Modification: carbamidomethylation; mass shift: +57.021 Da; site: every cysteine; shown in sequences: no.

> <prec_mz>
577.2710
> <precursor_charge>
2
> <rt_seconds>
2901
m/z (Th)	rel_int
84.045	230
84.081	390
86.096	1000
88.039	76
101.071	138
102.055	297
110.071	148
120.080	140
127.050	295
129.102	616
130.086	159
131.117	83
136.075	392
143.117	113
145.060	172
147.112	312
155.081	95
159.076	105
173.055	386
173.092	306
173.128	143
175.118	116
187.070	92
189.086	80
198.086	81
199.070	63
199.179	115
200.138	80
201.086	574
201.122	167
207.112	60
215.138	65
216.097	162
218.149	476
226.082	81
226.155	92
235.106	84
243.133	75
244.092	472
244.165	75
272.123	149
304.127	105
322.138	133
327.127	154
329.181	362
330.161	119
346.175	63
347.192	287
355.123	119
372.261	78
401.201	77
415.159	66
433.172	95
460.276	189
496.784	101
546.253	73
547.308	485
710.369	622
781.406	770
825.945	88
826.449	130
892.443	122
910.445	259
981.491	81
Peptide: GDAEAYSIEAK, 99%
Elemental formula: C49H76N12O20
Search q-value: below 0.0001
From protein: FLOT (MEDL_56872, A0A8S3UFP1)
Location: 347-357
Taxon: Mytilus edulis
Measured neutral mass: 1152.527 Da
Peak identities:
147.112 y1 +K
218.149 y2 +A
347.192 y3 +E
460.276 y4 +I
547.308 y5 +S
710.369 y6 +Y
781.406 y7 +A
910.445 y8 +E
981.491 y9 +A
173.055 b2 +GD
244.092 b3 +A
129.102 y1-H2O
130.086 y1-NH3
200.138 y2-H2O
201.122 y2-NH3
329.181 y3-H2O
330.161 y3-NH3
892.443 y8-H2O
226.082 b3-H2O
355.123 b4-H2O
145.060 a2
216.097 a3
159.076 internal-DA-CO
173.092 internal-AE-CO
187.070 internal-DA
201.086 internal-AE
207.112 internal-AY-CO
215.138 internal-IE-CO
235.106 internal-AY
243.133 internal-IE
272.123 internal-AEA
304.127 internal-AYS-H2O
322.138 internal-AYS
401.201 internal-SIEA
84.045 imm. E-H2O
84.081 imm. K-NH3
86.096 imm. L/I
88.039 imm. D
102.055 imm. E
136.075 imm. Y

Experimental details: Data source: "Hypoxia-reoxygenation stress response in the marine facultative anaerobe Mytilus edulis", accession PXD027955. Material from Mytilus edulis was analysed. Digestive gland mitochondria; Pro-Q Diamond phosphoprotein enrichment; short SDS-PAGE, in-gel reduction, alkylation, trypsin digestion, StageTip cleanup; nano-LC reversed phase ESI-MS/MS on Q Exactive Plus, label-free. The sample: material: digestive gland mitochondria; extract: phosphoprotein enrichment; treatment: normoxic control. Proteolytic enzyme: trypsin.